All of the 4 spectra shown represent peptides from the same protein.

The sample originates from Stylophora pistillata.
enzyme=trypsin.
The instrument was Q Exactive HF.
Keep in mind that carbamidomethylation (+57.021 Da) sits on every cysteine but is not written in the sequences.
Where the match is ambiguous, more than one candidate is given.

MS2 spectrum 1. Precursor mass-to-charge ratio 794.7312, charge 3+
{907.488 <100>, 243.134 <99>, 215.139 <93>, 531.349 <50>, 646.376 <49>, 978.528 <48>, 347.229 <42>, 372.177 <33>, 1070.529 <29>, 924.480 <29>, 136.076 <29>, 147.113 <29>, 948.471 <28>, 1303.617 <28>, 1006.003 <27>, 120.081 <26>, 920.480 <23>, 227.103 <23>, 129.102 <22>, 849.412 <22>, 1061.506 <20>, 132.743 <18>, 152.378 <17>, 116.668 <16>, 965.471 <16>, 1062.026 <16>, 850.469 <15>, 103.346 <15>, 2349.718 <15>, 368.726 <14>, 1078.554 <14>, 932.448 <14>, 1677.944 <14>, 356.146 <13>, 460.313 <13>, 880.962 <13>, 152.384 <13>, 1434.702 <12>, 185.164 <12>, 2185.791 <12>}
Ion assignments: y9 = 907.488 | b2 = 243.134 | a2 = 215.139 | y5 = 531.349 | y6 = 646.376 | y10 = 978.528 | y3 = 347.229 | b3 = 372.177 | y20(2+) = 1070.529 | y18(2+) = 924.480 | imm(Y) = 136.076 | y1 = 147.113 | b8 = 948.471 | b11 = 1303.617 | y19(2+) = 1006.003 | imm(F) = 120.081 | a8 = 920.480 | internal-PE = 227.103 | y1-18 = 129.102 | b7 = 849.412 | y20-17(2+) = 1062.026 | y8 = 850.469 | internal-PEE = 356.146 | y4 = 460.313 | y17(2+) = 880.962 | y14 = 1434.702
Best candidate: LEEYSARVPEETAGGFN[Deamidated]AITVK
How sure: very high
Other possibilities: n/a

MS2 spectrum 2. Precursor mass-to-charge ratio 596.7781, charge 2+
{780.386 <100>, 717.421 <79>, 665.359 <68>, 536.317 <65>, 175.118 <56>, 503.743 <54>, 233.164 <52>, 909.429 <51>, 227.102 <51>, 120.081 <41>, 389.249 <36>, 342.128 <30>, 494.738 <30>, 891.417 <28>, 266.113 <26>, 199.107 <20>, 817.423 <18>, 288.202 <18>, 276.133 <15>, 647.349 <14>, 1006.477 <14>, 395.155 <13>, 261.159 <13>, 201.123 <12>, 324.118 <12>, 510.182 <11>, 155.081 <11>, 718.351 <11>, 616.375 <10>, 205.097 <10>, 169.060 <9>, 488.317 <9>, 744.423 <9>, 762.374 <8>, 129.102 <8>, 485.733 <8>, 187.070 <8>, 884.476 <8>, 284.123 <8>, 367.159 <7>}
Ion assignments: y6 = 780.386 | y5 = 665.359 | y4 = 536.317 | y1 = 175.118 | y8(2+) = 503.743 | y7 = 909.429 | internal-PE = 227.102 | imm(F) = 120.081 | y3 = 389.249 | internal-PEN[Deamidated] = 342.128 | y8-18(2+) = 494.738 | y7-18 = 891.417 | b3-18 = 266.113 | internal-PE-28 = 199.107 | y2 = 288.202 | y5-18 = 647.349 | y8 = 1006.477 | b4-18 = 395.155 | internal-PEN[Deamidated]-18 = 324.118 | b5-18 = 510.182 | internal-GP = 155.081 | b2-18 = 169.060 | y6-18 = 762.374 | b2 = 187.070 | b3 = 284.123
Best candidate: EGPEN[Deamidated]EFTIR
How sure: very high
Other possibilities: n/a

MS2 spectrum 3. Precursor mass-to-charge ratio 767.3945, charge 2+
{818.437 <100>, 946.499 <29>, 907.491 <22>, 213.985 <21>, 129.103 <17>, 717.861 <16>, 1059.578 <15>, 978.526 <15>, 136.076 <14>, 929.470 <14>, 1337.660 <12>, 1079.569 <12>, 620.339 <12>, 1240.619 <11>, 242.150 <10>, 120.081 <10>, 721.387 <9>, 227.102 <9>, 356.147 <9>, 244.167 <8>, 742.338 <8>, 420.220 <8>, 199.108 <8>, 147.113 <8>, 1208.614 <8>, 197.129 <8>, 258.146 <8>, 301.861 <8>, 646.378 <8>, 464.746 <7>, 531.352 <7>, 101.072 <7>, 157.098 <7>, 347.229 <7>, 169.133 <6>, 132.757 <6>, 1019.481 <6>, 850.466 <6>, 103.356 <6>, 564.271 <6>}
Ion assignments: y9 = 907.491 | y1-18 = 129.103 | y14(2+) = 717.861 | y10 = 978.526 | y13 = 1337.660 | y11 = 1079.569 | imm(F) = 120.081 | internal-PEE = 356.147 | y1 = 147.113 | y12 = 1208.614 | b2 = 197.129 | y6 = 646.378 | y5 = 531.352 | y3 = 347.229 | a2 = 169.133 | y8 = 850.466
Best candidate: VPEETAGGFN[Deamidated]AITVK
How sure: very high
Other possibilities: n/a

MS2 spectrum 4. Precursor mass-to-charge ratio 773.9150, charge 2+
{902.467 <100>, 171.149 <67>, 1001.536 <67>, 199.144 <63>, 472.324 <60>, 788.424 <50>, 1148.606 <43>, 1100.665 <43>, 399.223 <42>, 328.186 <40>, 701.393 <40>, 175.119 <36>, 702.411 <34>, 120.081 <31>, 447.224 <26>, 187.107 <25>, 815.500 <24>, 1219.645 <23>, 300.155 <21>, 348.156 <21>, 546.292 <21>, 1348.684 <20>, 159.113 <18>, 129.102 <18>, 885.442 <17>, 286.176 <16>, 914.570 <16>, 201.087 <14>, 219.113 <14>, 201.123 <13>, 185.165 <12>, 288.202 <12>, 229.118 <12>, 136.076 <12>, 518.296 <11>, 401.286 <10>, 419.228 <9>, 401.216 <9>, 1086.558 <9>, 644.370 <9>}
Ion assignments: y9 = 902.467 | a2 = 171.149 | y10 = 1001.536 | b2 = 199.144 | y4 = 472.324 | y8 = 788.424 | y11 = 1148.606 | b4 = 399.223 | b3 = 328.186 | y7 = 701.393 | y1 = 175.119 | imm(F) = 120.081 | internal-VEAF = 447.224 | y12 = 1219.645 | internal-VEA = 300.155 | internal-EAF = 348.156 | b5 = 546.292 | y13 = 1348.684 | b9-18 = 885.442 | internal-EA = 201.087 | internal-AF = 219.113 | internal-VE-28 = 201.123 | y2 = 288.202 | internal-VE = 229.118 | a5 = 518.296 | y3 = 401.286 | y6 = 644.370
Best candidate: VVEAFVNSGGN[Deamidated]AILR
How sure: very high
Other possibilities: n/a

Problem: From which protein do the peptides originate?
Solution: Protocadherin Fat 4 (FAT4, A0A2B4T2G2).